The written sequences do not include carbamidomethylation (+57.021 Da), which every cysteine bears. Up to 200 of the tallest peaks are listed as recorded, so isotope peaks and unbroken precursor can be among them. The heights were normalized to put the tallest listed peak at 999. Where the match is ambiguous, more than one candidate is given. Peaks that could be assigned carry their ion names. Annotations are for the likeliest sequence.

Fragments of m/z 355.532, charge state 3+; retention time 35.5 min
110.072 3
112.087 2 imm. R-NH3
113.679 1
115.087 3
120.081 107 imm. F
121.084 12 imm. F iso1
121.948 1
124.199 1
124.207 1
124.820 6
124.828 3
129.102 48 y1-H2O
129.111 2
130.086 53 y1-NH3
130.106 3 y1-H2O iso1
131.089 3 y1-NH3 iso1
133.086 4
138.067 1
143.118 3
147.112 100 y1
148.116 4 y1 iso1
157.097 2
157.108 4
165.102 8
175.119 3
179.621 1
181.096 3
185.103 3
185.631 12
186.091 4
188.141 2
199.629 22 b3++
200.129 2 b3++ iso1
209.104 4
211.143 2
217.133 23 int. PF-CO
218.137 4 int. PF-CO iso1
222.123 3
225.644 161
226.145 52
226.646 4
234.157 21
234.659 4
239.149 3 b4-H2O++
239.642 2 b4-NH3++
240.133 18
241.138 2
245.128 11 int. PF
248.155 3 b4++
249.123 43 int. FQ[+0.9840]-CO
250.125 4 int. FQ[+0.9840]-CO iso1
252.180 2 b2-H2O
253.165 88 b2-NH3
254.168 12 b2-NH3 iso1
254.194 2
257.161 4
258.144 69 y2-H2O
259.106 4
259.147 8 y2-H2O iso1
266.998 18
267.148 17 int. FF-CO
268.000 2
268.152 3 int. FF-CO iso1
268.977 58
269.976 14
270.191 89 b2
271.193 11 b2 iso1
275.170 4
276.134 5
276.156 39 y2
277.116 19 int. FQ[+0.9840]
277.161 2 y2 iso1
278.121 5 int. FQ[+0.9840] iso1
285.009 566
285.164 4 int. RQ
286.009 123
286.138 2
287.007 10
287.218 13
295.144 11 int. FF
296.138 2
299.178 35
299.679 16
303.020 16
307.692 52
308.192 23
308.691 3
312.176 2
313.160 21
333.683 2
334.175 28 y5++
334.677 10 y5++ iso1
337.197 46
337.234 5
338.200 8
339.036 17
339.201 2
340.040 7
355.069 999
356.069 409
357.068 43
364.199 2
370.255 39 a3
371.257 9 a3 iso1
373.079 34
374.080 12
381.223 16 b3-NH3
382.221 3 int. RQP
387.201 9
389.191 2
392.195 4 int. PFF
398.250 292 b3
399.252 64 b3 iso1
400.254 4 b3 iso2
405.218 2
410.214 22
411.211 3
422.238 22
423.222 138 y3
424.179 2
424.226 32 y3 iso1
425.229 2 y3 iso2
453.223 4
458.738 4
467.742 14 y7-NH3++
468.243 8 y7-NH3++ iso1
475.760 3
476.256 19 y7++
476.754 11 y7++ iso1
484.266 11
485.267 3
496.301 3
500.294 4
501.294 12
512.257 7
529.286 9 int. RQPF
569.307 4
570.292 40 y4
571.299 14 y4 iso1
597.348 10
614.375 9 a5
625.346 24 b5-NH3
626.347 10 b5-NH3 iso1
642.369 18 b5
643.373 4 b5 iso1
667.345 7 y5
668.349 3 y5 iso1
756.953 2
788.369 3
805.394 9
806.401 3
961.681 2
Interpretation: LRQPFFQ[+0.9840]K
Estimated confidence: secure
Alternatives: -
PTMs: deamidation on Q7 | Formula: C51H77N13O12 | Matched intensity: 35% | Bonds covered: 7 of 7 | Measured neutral mass: 1063.574 Da | Order taken from the database: none

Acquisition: Sampled organism(s): Homo sapiens. Proteins were proteolysed with trypsin. The fragmentation method was HCD.